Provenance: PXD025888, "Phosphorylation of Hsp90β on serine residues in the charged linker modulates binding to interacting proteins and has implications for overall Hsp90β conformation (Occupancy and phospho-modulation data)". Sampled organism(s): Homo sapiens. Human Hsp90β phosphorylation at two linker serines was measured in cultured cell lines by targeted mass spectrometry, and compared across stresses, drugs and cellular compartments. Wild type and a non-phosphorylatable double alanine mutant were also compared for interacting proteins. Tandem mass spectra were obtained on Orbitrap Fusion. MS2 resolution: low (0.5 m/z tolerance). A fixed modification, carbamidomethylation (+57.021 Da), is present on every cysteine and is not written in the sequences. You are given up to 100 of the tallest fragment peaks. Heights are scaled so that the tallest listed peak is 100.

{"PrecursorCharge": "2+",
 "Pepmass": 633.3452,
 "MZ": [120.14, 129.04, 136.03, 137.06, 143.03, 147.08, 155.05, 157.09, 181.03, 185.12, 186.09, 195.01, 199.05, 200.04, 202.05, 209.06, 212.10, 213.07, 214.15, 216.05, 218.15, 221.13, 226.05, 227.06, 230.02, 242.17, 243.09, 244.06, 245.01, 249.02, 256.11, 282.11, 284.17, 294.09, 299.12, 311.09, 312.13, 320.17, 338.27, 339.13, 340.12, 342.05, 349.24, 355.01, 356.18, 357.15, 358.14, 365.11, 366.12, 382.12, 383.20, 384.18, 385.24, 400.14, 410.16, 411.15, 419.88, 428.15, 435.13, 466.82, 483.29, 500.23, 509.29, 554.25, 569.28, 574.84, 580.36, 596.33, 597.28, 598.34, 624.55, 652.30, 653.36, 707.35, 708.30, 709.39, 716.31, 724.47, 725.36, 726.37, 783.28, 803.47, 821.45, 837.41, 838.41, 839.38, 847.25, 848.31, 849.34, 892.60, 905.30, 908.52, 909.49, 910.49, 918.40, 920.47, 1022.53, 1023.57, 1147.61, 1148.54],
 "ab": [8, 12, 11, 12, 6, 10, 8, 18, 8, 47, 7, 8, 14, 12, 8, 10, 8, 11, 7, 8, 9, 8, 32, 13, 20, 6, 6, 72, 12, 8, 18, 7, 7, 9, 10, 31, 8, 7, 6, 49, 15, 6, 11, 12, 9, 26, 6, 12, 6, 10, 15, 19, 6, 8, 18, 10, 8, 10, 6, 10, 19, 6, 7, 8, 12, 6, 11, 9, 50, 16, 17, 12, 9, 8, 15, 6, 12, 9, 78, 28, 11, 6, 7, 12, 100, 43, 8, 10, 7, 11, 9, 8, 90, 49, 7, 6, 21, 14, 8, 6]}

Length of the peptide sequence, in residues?
Length: 11 residues.

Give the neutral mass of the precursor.
1264.676 Da. Working: subtract the proton mass 1.00728 from the m/z, then multiply by 2.

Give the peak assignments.
y1 +R(+10): 185.12
y2 +A: 256.11
y3 +Q: 384.18
y4 +V: 483.29
y5 +N: 597.28
y5(2+): 299.12
y6 +Q: 725.36
y7 +L: 838.41
y7(2+): 419.88
y8 +A: 909.49
y9 +L: 1022.53
b2 +EN: 244.06
b3 +L: 357.15
b4 +A: 428.15
b7 +LQN: 783.28
y6-NH3: 708.30
y7-NH3: 821.45
b2-H2O: 226.05
b3-H2O: 339.13
b4-H2O: 410.16
b6-NH3: 652.30
a2: 216.05
a4: 400.14
precursor-H2O(2+): 624.55
b3 isotope: 358.14
y3 isotope: 385.24
y5 isotope: 598.34
y6-NH3 isotope: 709.39
y6 isotope: 726.37
y7 isotope: 839.38
y8 isotope: 910.49
y9 isotope: 1023.57

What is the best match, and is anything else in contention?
{"ENLALQNVQAR(+10)": "99%"}

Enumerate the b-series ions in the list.
b2, b3, b4 and b7.